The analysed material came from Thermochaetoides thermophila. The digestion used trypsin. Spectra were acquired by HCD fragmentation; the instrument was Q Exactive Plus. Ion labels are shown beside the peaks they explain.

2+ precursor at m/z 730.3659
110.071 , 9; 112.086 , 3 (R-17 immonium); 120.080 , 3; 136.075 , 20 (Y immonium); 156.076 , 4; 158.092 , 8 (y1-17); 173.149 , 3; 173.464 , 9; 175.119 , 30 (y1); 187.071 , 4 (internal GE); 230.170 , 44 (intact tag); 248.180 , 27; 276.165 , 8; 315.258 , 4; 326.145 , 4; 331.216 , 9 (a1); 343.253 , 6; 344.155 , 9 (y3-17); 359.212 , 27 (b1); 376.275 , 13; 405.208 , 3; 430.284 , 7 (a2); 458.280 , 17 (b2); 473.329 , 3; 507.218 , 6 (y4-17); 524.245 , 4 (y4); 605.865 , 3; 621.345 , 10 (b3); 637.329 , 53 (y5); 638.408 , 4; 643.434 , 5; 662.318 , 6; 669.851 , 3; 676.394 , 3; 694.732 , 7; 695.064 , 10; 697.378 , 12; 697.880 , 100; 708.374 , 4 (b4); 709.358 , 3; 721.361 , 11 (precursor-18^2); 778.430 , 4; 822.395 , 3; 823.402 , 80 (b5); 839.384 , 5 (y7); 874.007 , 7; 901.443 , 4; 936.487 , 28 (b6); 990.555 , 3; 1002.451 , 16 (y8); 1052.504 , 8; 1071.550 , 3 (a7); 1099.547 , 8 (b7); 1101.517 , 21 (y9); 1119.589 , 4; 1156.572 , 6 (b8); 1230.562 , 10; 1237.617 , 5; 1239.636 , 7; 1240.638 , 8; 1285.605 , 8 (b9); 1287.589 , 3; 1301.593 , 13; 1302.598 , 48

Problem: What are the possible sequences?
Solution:
1. (tmt)-EVYSDLYGER, probability 0.99